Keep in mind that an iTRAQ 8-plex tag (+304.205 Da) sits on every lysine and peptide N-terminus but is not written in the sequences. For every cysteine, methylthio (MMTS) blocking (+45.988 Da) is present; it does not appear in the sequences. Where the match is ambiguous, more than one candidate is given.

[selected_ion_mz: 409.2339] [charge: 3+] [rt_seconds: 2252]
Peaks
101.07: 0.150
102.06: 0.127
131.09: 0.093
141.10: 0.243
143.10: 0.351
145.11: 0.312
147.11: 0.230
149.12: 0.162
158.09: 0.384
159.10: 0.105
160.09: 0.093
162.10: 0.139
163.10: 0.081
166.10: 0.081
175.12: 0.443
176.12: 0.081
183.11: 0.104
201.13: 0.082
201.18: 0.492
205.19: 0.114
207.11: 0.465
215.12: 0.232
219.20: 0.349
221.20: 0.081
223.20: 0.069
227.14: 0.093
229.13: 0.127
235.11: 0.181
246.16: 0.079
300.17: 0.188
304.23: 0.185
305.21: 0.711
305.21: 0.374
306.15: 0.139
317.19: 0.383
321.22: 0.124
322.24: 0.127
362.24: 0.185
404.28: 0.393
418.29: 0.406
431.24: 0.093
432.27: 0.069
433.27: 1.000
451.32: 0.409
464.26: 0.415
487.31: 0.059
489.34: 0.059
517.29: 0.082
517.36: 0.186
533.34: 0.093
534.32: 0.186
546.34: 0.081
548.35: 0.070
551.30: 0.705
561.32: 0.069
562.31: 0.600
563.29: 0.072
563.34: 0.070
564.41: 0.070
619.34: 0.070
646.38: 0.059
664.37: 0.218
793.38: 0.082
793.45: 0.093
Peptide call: QELSFAAR, probability 99%
PTMs: only the fixed ones
Precursor mass error: +2.4 ppm
Intensity explained: 43%
Bonds covered: 7 of 7
From protein: Fatty acid synthase (FASN, P49327)
Protein positions: 2414-2421
Taxon: Homo sapiens
Measured neutral mass: 1224.680 Da
Order not shown by the fragments: none
Peak assignments:
101.07  immonium Q
102.06  immonium E
158.09  y1-17
159.10  y3(2+)
175.12  y1
229.13  y2-17
246.16  y2
300.17  y3-17
305.21  whole tag
317.19  y3
433.27  b1
464.26  y4
534.32  a2
551.30  y5
562.31  b2
664.37  y6

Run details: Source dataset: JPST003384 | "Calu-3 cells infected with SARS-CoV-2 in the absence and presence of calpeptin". The specimen is from Homo sapiens. The study examines how the proteome of the human lung adenocarcinoma cell line Calu-3 changes on SARS-CoV-2 infection. Infection was done with and without calpeptin, a cysteine protease inhibitor that acts on the viral protease Mpro and on host cathepsin L and calpain. Each sample was fractionated, apparently by cation exchange, and the fractions were analysed by LC-MS/MS. Sample conditions: strain: Calu-3; material: cells. Protein digestion was performed with trypsin. The instrument was TripleTOF 5600.